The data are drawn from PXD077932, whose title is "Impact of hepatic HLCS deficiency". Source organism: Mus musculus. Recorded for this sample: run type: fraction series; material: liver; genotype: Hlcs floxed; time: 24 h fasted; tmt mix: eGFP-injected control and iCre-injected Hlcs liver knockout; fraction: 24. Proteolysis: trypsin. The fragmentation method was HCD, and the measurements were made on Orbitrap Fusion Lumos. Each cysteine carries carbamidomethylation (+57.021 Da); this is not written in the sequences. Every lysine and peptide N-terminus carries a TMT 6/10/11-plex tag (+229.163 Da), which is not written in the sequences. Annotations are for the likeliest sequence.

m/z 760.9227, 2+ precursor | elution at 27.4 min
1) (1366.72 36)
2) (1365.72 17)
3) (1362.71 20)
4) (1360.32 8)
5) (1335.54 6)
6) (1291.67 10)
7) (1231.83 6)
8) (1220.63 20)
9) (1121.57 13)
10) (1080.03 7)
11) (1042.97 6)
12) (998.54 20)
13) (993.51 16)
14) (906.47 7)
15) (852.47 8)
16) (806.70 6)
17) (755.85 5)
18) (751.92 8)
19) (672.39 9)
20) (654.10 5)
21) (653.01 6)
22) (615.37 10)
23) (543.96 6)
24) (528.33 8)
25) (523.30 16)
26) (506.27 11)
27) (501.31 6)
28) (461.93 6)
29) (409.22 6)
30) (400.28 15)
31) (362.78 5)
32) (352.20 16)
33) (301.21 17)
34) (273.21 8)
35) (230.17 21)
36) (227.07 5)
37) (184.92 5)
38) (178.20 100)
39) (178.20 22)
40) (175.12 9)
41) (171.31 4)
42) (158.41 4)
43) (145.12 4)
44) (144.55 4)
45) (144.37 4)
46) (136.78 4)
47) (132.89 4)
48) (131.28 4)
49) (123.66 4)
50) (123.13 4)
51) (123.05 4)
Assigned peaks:
175.12  y1
523.30  y5
906.47  y9
993.51  y10
1121.57  y11
1220.63  y12
301.21  b1
400.28  b2
528.33  b3
615.37  b4
672.39  b5
998.54  b8
352.20  y3-NH3
409.22  y4-NH3
506.27  y5-NH3
852.47  b7-H2O
273.21  a1
751.92  prec-H2O++
230.17  tag ion
Matches:
1) AVQSGPTQPGPPR: 99%
Mods: only the fixed ones
Formula: C63[13C]4H110N19[15N]O20
Monoisotopic mass: 1519.8310 Da
Error: -0.1 ppm
Bonds covered: 7 of 12
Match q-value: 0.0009
Protein: PHD finger protein 23 (Phf23, Q8BSN5)
Protein positions: 101-113
Organism: Mus musculus
Order not fixed by the main ion series: P6-Q8, P9-P12